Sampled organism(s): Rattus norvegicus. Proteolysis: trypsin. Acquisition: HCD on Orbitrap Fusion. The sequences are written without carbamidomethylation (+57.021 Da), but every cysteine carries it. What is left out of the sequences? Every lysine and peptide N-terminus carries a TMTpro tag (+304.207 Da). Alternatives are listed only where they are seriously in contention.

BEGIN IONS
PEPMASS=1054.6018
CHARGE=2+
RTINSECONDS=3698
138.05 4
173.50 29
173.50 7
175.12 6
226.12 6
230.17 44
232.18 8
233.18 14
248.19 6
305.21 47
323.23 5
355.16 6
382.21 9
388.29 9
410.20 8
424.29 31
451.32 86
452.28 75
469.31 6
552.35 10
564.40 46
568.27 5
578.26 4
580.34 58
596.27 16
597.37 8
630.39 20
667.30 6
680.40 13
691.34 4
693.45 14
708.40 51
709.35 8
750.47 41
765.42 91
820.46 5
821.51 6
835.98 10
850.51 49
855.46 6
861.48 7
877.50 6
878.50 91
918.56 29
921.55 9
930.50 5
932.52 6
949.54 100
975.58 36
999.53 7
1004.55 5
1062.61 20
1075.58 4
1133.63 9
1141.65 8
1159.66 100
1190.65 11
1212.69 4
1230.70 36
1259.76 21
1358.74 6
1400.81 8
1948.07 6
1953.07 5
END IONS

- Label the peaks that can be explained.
  451.32 y1 +K, 564.40 y2 +L, 693.45 y3 +E, 750.47 y4 +G, 821.51 y5 +A, 918.56 y6 +P, 975.58 y7 +G, 1062.61 y8 +S, 1159.66 y9 +P, 1230.70 y10 +A, 1400.81 y12 +GI, 452.28 b1 +F, 580.34 b2 +Q, 708.40 b3 +Q, 765.42 b4 +G, 878.50 b5 +I, 949.54 b6 +A, 1133.63 b8 +PS, 1190.65 b9 +G, 1358.74 b11 +PA, 1141.65 y9-H2O, 1212.69 y10-H2O, 820.46 y14-NH3²⁺, 861.48 b5-NH3, 932.52 b6-NH3, 424.29 a1, 552.35 a2, 680.40 a3, 850.51 a5, 921.55 a6, 226.12 internal-GPA, 355.16 internal-PAGE, 410.20 internal-PSGPA, 305.21 whole tag

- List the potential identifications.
  FQQGIAPSGPAGELK
Match confidence: near certain

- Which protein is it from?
  Nucleobindin-2 (Nucb2, Q9JI85), residues 401 to 415.

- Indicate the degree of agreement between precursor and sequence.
  The computed m/z is 1054.6034; the error is therefore -1.5 ppm.